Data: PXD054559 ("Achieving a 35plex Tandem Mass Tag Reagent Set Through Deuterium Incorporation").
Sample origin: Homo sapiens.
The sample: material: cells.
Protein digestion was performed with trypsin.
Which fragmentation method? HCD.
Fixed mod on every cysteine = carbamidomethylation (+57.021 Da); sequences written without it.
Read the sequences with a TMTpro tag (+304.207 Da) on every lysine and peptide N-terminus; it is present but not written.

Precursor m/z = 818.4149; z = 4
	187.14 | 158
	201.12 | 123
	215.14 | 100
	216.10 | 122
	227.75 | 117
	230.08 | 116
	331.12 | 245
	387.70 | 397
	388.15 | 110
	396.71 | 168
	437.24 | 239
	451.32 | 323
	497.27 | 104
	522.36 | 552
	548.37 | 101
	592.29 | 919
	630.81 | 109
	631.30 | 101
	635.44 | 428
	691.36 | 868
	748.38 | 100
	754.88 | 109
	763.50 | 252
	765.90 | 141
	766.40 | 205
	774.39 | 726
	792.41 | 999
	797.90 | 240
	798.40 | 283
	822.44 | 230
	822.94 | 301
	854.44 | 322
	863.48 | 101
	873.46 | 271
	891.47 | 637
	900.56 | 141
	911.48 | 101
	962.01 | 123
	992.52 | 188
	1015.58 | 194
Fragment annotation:
  451.32 y1 +K
  522.36 y2 +A
  635.44 y3 +I
  763.50 y4 +Q
  900.56 y5 +H
  1015.58 y6 +D
  797.90 y11^2+
  854.44 y12^2+ +L
  592.29 b3 +DGD
  691.36 b4 +V
  792.41 b5 +T
  891.47 b6 +V
  992.52 b7 +T
  765.90 y11-64^2+
  822.44 y12-64^2+
  774.39 b5-18
  873.46 b6-18
  863.48 a6
  187.14 int(TI-28)
  201.12 int(VT)
  215.14 int(TI)
  216.10 int(TN)
  230.08 int(ND)
  331.12 int(TND)
  388.15 int(TNDG)
  766.40 y11-64^2+ isotope
  798.40 y11^2+ isotope
  822.94 y12-64^2+ isotope
Match: DGDVTVTNDGATILSM[Oxidation]MDVDHQIAK (toss-up, 50%); or DGDVTVTNDGATILSMM[Oxidation]DVDHQIAK (toss-up, 45%)
These differ only in where the modification sits.
From protein: T-complex protein 1 subunit epsilon (CCT5, P48643); Position in protein: 65-89